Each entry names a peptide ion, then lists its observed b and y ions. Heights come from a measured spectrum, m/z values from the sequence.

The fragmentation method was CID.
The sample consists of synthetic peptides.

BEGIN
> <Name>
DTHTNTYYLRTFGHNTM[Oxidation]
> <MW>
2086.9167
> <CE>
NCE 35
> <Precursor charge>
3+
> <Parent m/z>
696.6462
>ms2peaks
(217.08, 2) b2
(228.10, 1) b4 2+
(267.10, 8) y2
(285.12, 1) b5 2+
(288.12, 1) y5 2+
(335.64, 1) b6 2+
(354.14, 9) b3
(381.14, 11) y3
(412.17, 1) y7 2+
(417.17, 1) b7 2+
(455.19, 8) b4
(490.22, 6) y8 2+
(498.71, 1) b8 2+
(518.20, 9) y4
(546.77, 8) y9 2+
(555.25, 4) b9 2+
(575.22, 12) y5
(628.30, 12) y10 2+
(633.30, 10) b10 2+
(670.28, 40) b6
(683.82, 3) b11 2+
(709.83, 9) y11 2+
(722.29, 5) y6
(757.36, 6) b12 2+
(760.35, 12) y12 2+
(785.87, 14) b13 2+
(817.38, 39) y13 2+
(823.34, 9) y7
(833.34, 5) b7
(854.40, 34) b14 2+
(867.90, 100) y14 2+
(911.42, 41) b15 2+
(936.43, 19) y15 2+
(961.94, 16) b16 2+
(979.44, 16) y8
(996.41, 3) b8
(1092.53, 1) y9
(1109.49, 2) b9
(1255.59, 2) y10
(1265.59, 1) b10
(1366.64, 1) b11
(1418.65, 1) y11
(1513.71, 1) b12
(1519.70, 1) y12
(1570.73, 1) b13
END

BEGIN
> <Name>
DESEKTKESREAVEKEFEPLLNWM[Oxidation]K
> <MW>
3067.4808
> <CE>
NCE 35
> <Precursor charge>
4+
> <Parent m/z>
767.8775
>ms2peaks
(245.08, 4) b2
(294.15, 2) y2
(295.13, 1) b5 2+
(332.11, 2) b3
(345.49, 1) b9 3+
(354.18, 1) y5 2+
(410.72, 2) y6 2+
(440.54, 1) b11 3+
(459.25, 20) y7 2+
(461.15, 4) b4
(464.22, 1) b12 3+
(474.22, 2) b8 2+
(480.23, 8) y3
(484.25, 2) y11 3+
(497.24, 2) b13 3+
(527.27, 4) y12 3+
(540.26, 3) b14 3+
(582.96, 2) b15 3+
(583.97, 6) y14 3+
(589.25, 5) b5
(594.27, 18) y4
(595.79, 11) b10 2+
(597.30, 5) y9 2+
(625.97, 14) b16 3+
(626.98, 12) y15 3+
(660.31, 10) b11 2+
(661.83, 8) y10 2+
(674.99, 22) b17 3+
(679.02, 3) y16 3+
(690.29, 8) b6
(695.83, 8) b12 2+
(707.35, 74) y5
(708.03, 94) y17 3+
(718.01, 86) b18 3+
(725.87, 20) y11 2+
(745.36, 28) b13 2+
(750.36, 26) b19 3+
(751.04, 7) y18 3+
(788.05, 17) b20 3+
(790.39, 6) y12 2+
(793.74, 5) y19 3+
(809.88, 46) b14 2+
(818.39, 17) b7
(820.44, 16) y6
(825.75, 10) b21 3+
(827.42, 11) y20 3+
(839.93, 6) y13 2+
(863.76, 11) b22 3+
(870.12, 6) y21 3+
(873.93, 35) b15 2+
(917.49, 100) y7
(925.79, 10) b23 3+
(938.45, 27) b16 2+
(942.14, 10) y23 3+
(947.43, 18) b8
(1011.98, 8) b17 2+
(1018.02, 3) y16 2+
(1034.46, 5) b9
(1046.53, 17) y8
(1061.54, 1) y17 2+
(1076.51, 52) b18 2+
(1125.03, 2) b19 2+
(1181.57, 5) b20 2+
(1190.56, 1) b10
(1193.60, 9) y9
(1240.63, 1) y20 2+
(1295.14, 1) b22 2+
(1304.68, 1) y21 2+
(1319.61, 1) b11
(1322.64, 2) y10
(1390.64, 2) b12
(1412.71, 1) y23 2+
(1450.74, 1) y11
(1461.69, 1) b24 2+
(1489.71, 1) b13
(1618.76, 1) b14
END

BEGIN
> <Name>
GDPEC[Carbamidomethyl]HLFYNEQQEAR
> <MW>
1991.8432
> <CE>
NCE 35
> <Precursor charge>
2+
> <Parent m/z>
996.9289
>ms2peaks
(375.20, 1) y3
(399.15, 1) b4
(503.26, 1) y4
(519.24, 1) y8 2+
(559.18, 1) b5
(560.23, 1) b9 2+
(592.77, 1) y9 2+
(617.25, 1) b10 2+
(631.32, 2) y5
(696.24, 2) b6
(717.84, 1) y11 2+
(760.36, 2) y6
(797.86, 9) y12 2+
(809.32, 7) b7
(862.38, 1) y13 2+
(874.35, 6) b14 2+
(874.40, 6) y7
(910.90, 100) y14 2+
(956.39, 5) b8
(968.42, 1) y15 2+
(1037.46, 11) y8
(1119.46, 3) b9
(1184.53, 17) y9
(1233.50, 1) b10
(1297.62, 7) y10
(1362.54, 1) b11
(1434.68, 3) y11
(1490.60, 1) b12
(1594.71, 1) y12
(1618.66, 1) b13
(1723.75, 1) y13
(1747.70, 1) b14
(1818.74, 1) b15
END

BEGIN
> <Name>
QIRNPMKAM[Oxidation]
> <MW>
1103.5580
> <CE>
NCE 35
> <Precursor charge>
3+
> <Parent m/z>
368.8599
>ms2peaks
(166.05, 8) y1
(183.10, 1) y3 2+
(237.09, 8) y2
(242.15, 2) b2
(248.62, 1) y4 2+
(256.65, 2) b4 2+
(297.14, 100) y5 2+
(305.18, 3) b5 2+
(354.16, 4) y6 2+
(365.19, 7) y3
(398.25, 1) b3
(432.21, 16) y7 2+
(470.26, 9) b8 2+
(488.76, 4) y8 2+
(496.23, 27) y4
(512.29, 6) b4
(593.28, 4) y5
(609.35, 1) b5
(707.32, 1) y6
END

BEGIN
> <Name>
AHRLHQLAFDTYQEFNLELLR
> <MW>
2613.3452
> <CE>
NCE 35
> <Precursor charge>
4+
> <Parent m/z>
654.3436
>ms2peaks
(201.15, 1) y3 2+
(209.10, 1) b2
(265.67, 1) y4 2+
(288.20, 14) y2
(308.18, 1) b5 2+
(322.21, 3) y5 2+
(365.20, 1) b3
(372.21, 1) b6 2+
(379.23, 3) y6 2+
(397.21, 1) b10 3+
(401.29, 32) y3
(428.75, 2) b7 2+
(452.77, 14) y7 2+
(478.29, 3) b4
(485.25, 8) b12 3+
(517.29, 8) y8 2+
(527.94, 30) b13 3+
(530.33, 54) y4
(537.80, 5) b9 2+
(581.32, 31) y9 2+
(595.31, 7) b10 2+
(615.35, 4) b5
(643.41, 34) y5
(645.84, 62) b11 2+
(662.85, 1) y10 2+
(713.37, 6) y11 2+
(727.37, 72) b12 2+
(738.70, 34) b18 3+
(743.41, 2) b6
(757.46, 40) y6
(770.89, 5) y12 2+
(791.40, 56) b13 2+
(802.76, 2) y19 3+
(814.09, 28) b20 3+
(844.42, 2) y13 2+
(855.92, 100) b14 2+
(856.49, 100) b7
(879.94, 1) y14 2+
(904.53, 27) y7
(927.53, 1) b8
(929.46, 13) b15 2+
(936.48, 1) y15 2+
(1000.51, 1) y16 2+
(1033.57, 19) y8
(1074.60, 1) b9
(1161.63, 5) y9
(1164.08, 11) b19 2+
(1189.62, 1) b10
(1290.67, 1) b11
END

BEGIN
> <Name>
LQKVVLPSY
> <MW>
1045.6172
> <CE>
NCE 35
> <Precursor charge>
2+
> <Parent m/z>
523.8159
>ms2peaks
(182.08, 3) y1
(242.15, 12) b2
(269.11, 5) y2
(284.69, 1) b5 2+
(341.24, 1) b6 2+
(366.17, 98) y3
(370.24, 3) b3
(389.76, 2) b7 2+
(403.24, 1) y7 2+
(433.28, 13) b8 2+
(467.27, 3) y8 2+
(469.31, 7) b4
(479.25, 58) y4
(568.38, 51) b5
(578.32, 2) y5
(677.39, 4) y6
(681.47, 100) b6
(778.52, 3) b7
(805.48, 27) y7
(865.55, 7) b8
(933.54, 2) y8
END

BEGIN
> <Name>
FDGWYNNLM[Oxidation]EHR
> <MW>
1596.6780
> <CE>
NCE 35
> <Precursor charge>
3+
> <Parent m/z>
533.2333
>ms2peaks
(156.59, 1) y2 2+
(175.12, 1) y1
(221.11, 1) y3 2+
(263.10, 18) b2
(294.63, 1) y4 2+
(312.18, 1) y2
(320.12, 3) b3
(351.17, 1) y5 2+
(408.20, 2) y6 2+
(441.22, 3) y3
(465.22, 11) y7 2+
(506.20, 11) b4
(546.75, 56) y8 2+
(588.26, 4) y4
(639.79, 13) y9 2+
(668.30, 100) y10 2+
(669.27, 90) b5
(701.34, 1) y5
(712.29, 1) b11 2+
(725.81, 24) y11 2+
(783.31, 1) b6
(815.38, 1) y6
(897.35, 1) b7
(929.43, 1) y7
(1010.44, 1) b8
(1092.49, 1) y8
(1286.51, 1) b10
END

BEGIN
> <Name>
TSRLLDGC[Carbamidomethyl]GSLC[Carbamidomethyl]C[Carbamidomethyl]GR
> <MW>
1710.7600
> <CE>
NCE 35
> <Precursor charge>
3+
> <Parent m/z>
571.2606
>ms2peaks
(173.10, 1) b3 2+
(175.12, 2) y1
(232.14, 5) y2
(276.60, 9) y4 2+
(286.18, 1) b5 2+
(333.15, 13) y5 2+
(343.70, 1) b6 2+
(345.19, 3) b3
(372.21, 2) b7 2+
(376.66, 5) y6 2+
(392.17, 23) y3
(405.17, 10) y7 2+
(452.22, 9) b8 2+
(458.27, 8) b4
(480.73, 8) b9 2+
(485.19, 9) y8 2+
(513.70, 13) y9 2+
(524.25, 27) b10 2+
(552.20, 100) y4
(571.21, 1) y10 2+
(571.36, 1) b5
(580.79, 11) b11 2+
(627.75, 1) y11 2+
(660.81, 13) b12 2+
(665.29, 34) y5
(684.30, 4) y12 2+
(686.38, 15) b6
(740.82, 3) b13 2+
(743.40, 7) b7
(752.32, 13) y6
(762.35, 3) y13 2+
(769.33, 3) b14 2+
(805.86, 1) y14 2+
(809.34, 23) y7
(903.44, 9) b8
(960.46, 5) b9
(969.37, 1) y8
(1026.39, 1) y9
(1047.49, 7) b10
(1141.42, 1) y10
(1160.57, 3) b11
(1320.60, 1) b12
END

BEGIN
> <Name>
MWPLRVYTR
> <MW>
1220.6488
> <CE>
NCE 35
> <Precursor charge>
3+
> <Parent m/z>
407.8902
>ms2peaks
(175.12, 1) y1
(220.12, 1) y3 2+
(269.65, 1) y4 2+
(276.17, 1) y2
(318.13, 18) b2
(342.69, 1) b5 2+
(347.70, 1) y5 2+
(392.22, 4) b6 2+
(404.25, 1) y6 2+
(415.18, 1) b3
(439.23, 1) y3
(452.77, 100) y7 2+
(473.75, 1) b7 2+
(524.28, 1) b8 2+
(538.30, 1) y4
(545.81, 18) y8 2+
(684.36, 1) b5
(783.43, 1) b6
(807.48, 1) y6
END

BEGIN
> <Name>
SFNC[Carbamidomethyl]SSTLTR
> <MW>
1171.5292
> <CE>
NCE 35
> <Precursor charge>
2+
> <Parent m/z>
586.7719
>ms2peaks
(175.12, 4) y1
(235.11, 11) b2
(276.17, 12) y2
(349.15, 7) b3
(389.25, 10) y3
(412.70, 10) y7 2+
(469.72, 43) y8 2+
(490.30, 18) y4
(509.18, 18) b4
(543.26, 9) y9 2+
(577.33, 100) y5
(596.21, 2) b5
(664.36, 49) y6
(683.25, 2) b6
(784.29, 2) b7
(824.39, 43) y7
(897.38, 4) b8
(938.44, 57) y8
(998.42, 9) b9
(1085.50, 1) y9
END

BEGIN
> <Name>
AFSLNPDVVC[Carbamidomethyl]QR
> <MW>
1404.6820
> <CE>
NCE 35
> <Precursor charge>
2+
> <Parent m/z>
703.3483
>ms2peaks
(219.11, 1) b2
(303.18, 2) y2
(306.14, 4) b3
(419.23, 3) b4
(437.22, 2) y7 2+
(463.21, 16) y3
(494.24, 4) y8 2+
(533.27, 19) b5
(550.78, 2) y9 2+
(562.28, 16) y4
(594.30, 16) y10 2+
(630.32, 3) b6
(661.35, 5) y5
(667.83, 1) y11 2+
(745.35, 2) b7
(776.37, 7) y6
(844.42, 6) b8
(873.42, 100) y7
(943.49, 5) b9
(987.47, 30) y8
(1100.55, 3) y9
(1103.52, 1) b10
(1187.58, 3) y10
(1231.58, 2) b11
(1334.65, 1) y11
END

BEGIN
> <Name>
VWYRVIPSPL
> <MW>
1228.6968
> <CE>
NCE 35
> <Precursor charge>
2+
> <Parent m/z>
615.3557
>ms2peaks
(229.15, 28) y2
(286.15, 2) b2
(316.19, 2) y3
(391.25, 1) y7 2+
(409.24, 1) b6 2+
(413.24, 67) y4
(449.22, 1) b3
(457.77, 1) b7 2+
(472.78, 1) y8 2+
(501.28, 1) b8 2+
(526.32, 3) y5
(549.81, 3) b9 2+
(565.82, 1) y9 2+
(605.32, 1) b4
(625.39, 1) y6
(704.39, 4) b5
(781.49, 1) y7
(817.47, 100) b6
(914.52, 2) b7
(944.56, 6) y8
(1001.56, 16) b8
(1098.61, 1) b9
(1130.64, 1) y9
END

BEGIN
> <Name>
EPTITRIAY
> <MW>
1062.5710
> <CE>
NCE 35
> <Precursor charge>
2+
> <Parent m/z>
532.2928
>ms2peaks
(182.08, 57) y1
(227.10, 1) b2
(253.12, 31) y2
(312.18, 1) y5 2+
(328.15, 1) b3
(366.20, 7) y3
(368.72, 1) y6 2+
(406.24, 2) b7 2+
(419.25, 16) y7 2+
(441.23, 15) b4
(441.76, 15) b8 2+
(467.77, 2) y8 2+
(522.30, 22) y4
(542.28, 1) b5
(623.35, 100) y5
(698.38, 1) b6
(736.44, 6) y6
(811.47, 3) b7
(837.48, 6) y7
(882.50, 7) b8
(934.54, 1) y8
END